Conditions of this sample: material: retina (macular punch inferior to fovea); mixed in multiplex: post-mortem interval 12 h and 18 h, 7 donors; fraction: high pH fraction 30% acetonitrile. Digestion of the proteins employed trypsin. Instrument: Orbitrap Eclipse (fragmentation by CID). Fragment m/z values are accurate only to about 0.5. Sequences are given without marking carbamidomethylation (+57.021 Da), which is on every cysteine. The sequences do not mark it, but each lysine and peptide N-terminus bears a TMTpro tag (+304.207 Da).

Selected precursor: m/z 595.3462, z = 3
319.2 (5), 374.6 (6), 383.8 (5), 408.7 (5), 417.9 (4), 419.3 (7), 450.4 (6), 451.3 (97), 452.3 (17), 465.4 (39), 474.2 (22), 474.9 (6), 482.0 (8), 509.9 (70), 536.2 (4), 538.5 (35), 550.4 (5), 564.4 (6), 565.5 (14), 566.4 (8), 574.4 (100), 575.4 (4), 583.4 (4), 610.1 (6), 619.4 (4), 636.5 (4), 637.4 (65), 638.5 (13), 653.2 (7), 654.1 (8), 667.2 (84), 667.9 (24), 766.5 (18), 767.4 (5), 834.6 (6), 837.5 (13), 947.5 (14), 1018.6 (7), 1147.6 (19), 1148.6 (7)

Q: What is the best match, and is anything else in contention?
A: SLNQSLAEWK, probability 0.99

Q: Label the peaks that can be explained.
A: 319.2 (y2++), 383.8 (y3++), 408.7 (b5-H2O++), 417.9 (b5++), 419.3 (y4++), 451.3 (y1), 452.3 (y1 13C), 465.4 (b6-H2O++), 474.2 (b6++), 509.9 (b7++), 565.5 (b8-H2O++), 574.4 (b8++), 583.4 (y7++), 637.4 (y2), 638.5 (y2 13C), 667.2 (b9++), 766.5 (y3), 767.4 (y3 13C), 834.6 (b5), 837.5 (y4), 947.5 (b6), 1018.6 (b7), 1147.6 (b8)

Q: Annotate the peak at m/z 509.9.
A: The signal at m/z 509.9 is annotated b7++: the first 7 residues (SLNQSLA), charge 2+.